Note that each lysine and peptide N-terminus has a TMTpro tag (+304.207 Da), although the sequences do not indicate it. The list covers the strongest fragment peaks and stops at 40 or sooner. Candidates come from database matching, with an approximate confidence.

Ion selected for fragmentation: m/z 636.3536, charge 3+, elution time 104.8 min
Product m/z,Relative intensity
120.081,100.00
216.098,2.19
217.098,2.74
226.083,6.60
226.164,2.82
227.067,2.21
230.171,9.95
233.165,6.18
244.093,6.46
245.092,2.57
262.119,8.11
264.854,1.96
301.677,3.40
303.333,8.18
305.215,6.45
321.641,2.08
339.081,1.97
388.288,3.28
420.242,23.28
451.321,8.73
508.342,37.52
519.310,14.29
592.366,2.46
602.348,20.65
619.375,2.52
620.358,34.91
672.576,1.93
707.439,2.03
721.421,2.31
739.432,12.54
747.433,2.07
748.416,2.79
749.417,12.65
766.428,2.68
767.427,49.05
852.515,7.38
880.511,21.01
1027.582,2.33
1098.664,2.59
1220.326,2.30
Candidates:
* DVTFLFNEEGK, very high
Mods: only the fixed ones
Chemical formula: C75[13C]14H137N15[15N]4O26
Calculated monoisotopic mass: 1906.0333 Da
Matched intensity: 87%
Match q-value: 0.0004
Identified fragments:
120.081	immonium F
216.098	internal-NE-CO
226.083	internal-NE-H2O
226.164	y1++
244.093	internal-NE
262.119	internal-FN
305.215	intact tag
420.242	b1
451.321	y1
508.342	y2
519.310	b2
592.366	a3
602.348	b3-H2O
619.375	y3-H2O
620.358	b3
739.432	a4
748.416	y4-H2O
749.417	b4-H2O
766.428	y4
767.427	b4
852.515	a5
880.511	b5
1027.582	b6

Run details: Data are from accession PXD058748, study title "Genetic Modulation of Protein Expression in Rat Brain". The sample was taken from Rattus norvegicus. Experimental condition: material: whole brain. The proteins were cleaved with trypsin. Precursors were fragmented using HCD; instrument: Orbitrap Fusion.